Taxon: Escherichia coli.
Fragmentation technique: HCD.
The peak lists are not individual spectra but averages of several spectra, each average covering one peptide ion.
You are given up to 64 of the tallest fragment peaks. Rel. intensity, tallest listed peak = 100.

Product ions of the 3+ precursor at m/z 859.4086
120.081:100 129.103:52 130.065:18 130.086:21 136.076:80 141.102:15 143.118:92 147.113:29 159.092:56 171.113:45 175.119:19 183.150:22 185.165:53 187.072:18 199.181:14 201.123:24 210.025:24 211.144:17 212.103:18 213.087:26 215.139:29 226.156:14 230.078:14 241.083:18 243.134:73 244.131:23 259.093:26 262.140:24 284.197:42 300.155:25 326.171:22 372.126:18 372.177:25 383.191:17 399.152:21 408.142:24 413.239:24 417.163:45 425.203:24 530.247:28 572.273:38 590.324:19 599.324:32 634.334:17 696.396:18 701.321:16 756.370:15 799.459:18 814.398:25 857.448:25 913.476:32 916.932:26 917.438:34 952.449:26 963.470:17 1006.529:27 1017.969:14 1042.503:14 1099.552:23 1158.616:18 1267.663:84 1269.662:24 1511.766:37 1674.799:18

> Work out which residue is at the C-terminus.
Lysine, written K.

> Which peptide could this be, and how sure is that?
GLIEEMASAYEDPKEVIEFYS[Formyl]K, 99%

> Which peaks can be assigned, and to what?
y1+: 147.113
y2+: 262.140
y3+: 425.203
y4+: 572.273
y5+: 701.321
y6+: 814.398
y7+: 913.476
y8+: 1042.503
y10+: 1267.663
y10++: 634.334
y12++: 756.370
y13+: 1674.799
y15++: 916.932
y16++: 952.449
y17++: 1017.969
b2+: 171.113
b3+: 284.197
b4+: 413.239
y1-H2O+: 129.103
y1-NH3+: 130.086
y2-H2O+: 244.131
a2+: 143.118
int DP: 213.087
int IE-CO: 215.139
int PK: 226.156
int EE-H2O: 241.083
int IE: 243.134
int EE: 259.093
int IEE: 372.177
int YED: 408.142
int PKEVIE: 696.396
immonium F: 120.081
immonium Y: 136.076
y15++ isotope: 917.438

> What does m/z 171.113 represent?
The peak at m/z 171.113 is the ion b2+, which here means the first 2 residues (GL), charge 1+.